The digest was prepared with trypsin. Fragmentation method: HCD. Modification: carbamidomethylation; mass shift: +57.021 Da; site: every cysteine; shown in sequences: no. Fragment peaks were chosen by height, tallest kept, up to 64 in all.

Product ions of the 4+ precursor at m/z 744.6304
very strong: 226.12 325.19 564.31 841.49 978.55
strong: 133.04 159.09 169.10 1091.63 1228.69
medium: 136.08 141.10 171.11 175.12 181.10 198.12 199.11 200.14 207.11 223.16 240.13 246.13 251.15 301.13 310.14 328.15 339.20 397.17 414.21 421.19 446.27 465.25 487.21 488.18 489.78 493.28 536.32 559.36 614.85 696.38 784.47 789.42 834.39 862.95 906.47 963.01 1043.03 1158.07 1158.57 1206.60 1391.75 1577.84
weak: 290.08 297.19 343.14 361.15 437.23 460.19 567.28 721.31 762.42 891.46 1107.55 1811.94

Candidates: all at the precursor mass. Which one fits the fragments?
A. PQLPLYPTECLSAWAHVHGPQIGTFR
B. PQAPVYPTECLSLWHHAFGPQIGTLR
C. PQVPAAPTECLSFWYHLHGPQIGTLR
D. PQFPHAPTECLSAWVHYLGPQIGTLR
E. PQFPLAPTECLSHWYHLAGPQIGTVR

Answer: C, PQVPAAPTECLSFWYHLHGPQIGTLR. Tally of matched b and y ions: 3 for A, 7 for B, 28 for C, 6 for D and 2 for E.

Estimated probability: 99%
Peak annotations:
- imm. C(cam), 133.04
- imm. Y, 136.08
- int(PA-CO), 141.10
- imm. W, 159.09
- int(PA), 169.10
- int(IG), 171.11
- y1, 175.12
- int(PT-H2O), 181.10
- a2, 198.12
- int(PT), 199.11
- int(HL-CO), 223.16
- b2, 226.12
- int(PAA), 240.13
- int(HL), 251.15
- int(EC), 290.08
- a3, 297.19
- int(YH), 301.13
- int(PTE-H2O), 310.14
- b3, 325.19
- int(PTE), 328.15
- int(PQI), 339.20
- int(CLS-H2O), 343.14
- int(CLS), 361.15
- int(YHL), 414.21
- int(SFW), 421.19
- y4, 446.27
- int(WYH), 487.21
- int(PTEC), 488.18
- y9++, 489.78
- b5, 493.28
- a6, 536.32
- y5, 559.36
- b6, 564.31
- int(PAAPTE), 567.28
- y11++, 614.85
- y12++, 696.38
- b8, 762.42
- y7, 784.47
- y13++, 789.42
- y8, 841.49
- y14++, 862.95
- b9, 891.46
- y15++, 906.47
- y16++, 963.01
- y9, 978.55
- y17++, 1043.03
- y10, 1091.63
- y18++, 1107.55
- y19++, 1158.07
- y19++ M+1, 1158.57
- y20++, 1206.60
- y11, 1228.69
- y12, 1391.75
- y13, 1577.84
- y15, 1811.94